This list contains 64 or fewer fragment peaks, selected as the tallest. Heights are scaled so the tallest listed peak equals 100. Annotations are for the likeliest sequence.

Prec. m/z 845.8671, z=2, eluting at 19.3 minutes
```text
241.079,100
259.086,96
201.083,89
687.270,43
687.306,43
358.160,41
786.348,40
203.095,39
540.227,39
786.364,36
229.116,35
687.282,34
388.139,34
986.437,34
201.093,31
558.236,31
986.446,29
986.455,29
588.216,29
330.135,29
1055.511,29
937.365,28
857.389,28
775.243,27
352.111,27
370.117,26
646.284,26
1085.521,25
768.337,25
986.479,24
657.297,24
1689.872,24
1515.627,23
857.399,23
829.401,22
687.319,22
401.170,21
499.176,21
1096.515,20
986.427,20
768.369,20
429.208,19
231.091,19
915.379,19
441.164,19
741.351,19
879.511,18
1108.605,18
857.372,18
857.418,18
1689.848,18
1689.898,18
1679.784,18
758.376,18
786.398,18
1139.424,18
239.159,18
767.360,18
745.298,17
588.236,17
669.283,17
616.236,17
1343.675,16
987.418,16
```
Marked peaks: {"558.236": "b5", "687.282": "b6", "786.348": "b7", "857.389": "b8", "986.427": "b9", "201.083": "y2-H2O", "330.135": "y3-H2O", "588.216": "y5-H2O", "540.227": "b5-H2O", "669.283": "b6-H2O", "768.337": "b7-H2O", "829.401": "a8", "358.160": "internal EEV", "388.139": "internal EEE"}
Suggested sequence: VAEEEEVAEVEEEEA (0.99)
Modified residues: none | Formula: C69H107N15O34 | Intensity explained: 27% | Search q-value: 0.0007 | Source protein: Amyloid-beta precursor protein (APP, P05067) | Location: 228-242 | Measured neutral mass: 1689.720 Da

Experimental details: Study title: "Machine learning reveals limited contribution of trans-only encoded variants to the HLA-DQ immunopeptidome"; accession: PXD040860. This sample is of Homo sapiens origin. Conditions of this sample: run type: fraction series; strain: IHW09031; material: HLA-homozygous B lymphoblastoid cells; medium: RPMI with 15% fetal bovine serum and sodium pyruvate; extract: HLA-DQ-bound peptides (SPVL3 antibody affinity eluate); fraction: RP-HPLC fraction 20. No enzymatic digestion preceded the measurement of these peptides. Instrument for these spectra: TripleTOF 5600.